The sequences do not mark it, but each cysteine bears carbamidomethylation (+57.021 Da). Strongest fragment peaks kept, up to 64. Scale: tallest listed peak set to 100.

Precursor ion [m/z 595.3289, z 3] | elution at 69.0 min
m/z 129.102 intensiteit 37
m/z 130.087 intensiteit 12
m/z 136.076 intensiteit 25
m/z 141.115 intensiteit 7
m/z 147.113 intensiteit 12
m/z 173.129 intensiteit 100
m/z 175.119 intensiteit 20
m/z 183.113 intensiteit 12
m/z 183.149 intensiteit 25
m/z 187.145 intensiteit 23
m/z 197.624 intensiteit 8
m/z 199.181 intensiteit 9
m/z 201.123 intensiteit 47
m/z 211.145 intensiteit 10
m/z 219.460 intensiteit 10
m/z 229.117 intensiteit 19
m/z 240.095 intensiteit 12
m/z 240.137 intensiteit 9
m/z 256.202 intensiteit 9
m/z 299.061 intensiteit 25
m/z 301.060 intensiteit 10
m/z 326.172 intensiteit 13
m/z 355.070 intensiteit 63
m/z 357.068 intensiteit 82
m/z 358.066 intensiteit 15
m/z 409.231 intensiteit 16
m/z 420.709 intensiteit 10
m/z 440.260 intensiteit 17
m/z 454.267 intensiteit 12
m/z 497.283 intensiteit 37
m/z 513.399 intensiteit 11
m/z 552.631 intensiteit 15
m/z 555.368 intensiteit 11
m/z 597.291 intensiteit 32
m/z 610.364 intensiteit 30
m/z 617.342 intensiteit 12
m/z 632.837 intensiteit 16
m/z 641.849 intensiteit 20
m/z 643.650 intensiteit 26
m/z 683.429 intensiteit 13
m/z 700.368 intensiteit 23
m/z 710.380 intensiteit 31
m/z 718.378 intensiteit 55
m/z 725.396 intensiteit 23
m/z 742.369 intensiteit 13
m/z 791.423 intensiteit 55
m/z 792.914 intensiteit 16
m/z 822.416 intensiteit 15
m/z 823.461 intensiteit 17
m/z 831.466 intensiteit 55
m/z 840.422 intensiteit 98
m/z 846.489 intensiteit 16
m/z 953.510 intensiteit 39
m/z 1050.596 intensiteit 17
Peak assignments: 147.113 = y1 +K; 440.260 = y4 +HGV; 497.283 = y5 +G; 610.364 = y6 +I; 725.396 = y7 +D; 840.422 = y8 +D; 420.709 = y8²⁺; 953.510 = y9 +L; 454.267 = b4; 718.378 = b6 +YT; 831.466 = b7 +I; 129.102 = y1-H2O; 130.087 = y1-NH3; 822.416 = y8-H2O; 700.368 = b6-H2O; 326.172 = PID internal; 136.076 = imm(Y)
Best match: KPIDYTILDDIGHGVK
Probability correct: 99%
Calculated mass: 1782.9516 Da
Precursor error: +7.4 ppm
Matched intensity: 38%
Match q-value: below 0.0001
Protein match: Abl interactor 2 (Abi2, P62484)
Neutral mass: 1782.965 Da
Order not shown by the fragments: K1-D4, Y5-T6, H13-V15

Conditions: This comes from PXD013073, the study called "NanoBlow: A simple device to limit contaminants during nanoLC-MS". Sample origin: Mus musculus. Conditions of this sample: material: brain tryptic digest; dose: 100 ng peptide injected. The protein sample was treated with trypsin for digestion. Setup: Q Exactive, HCD.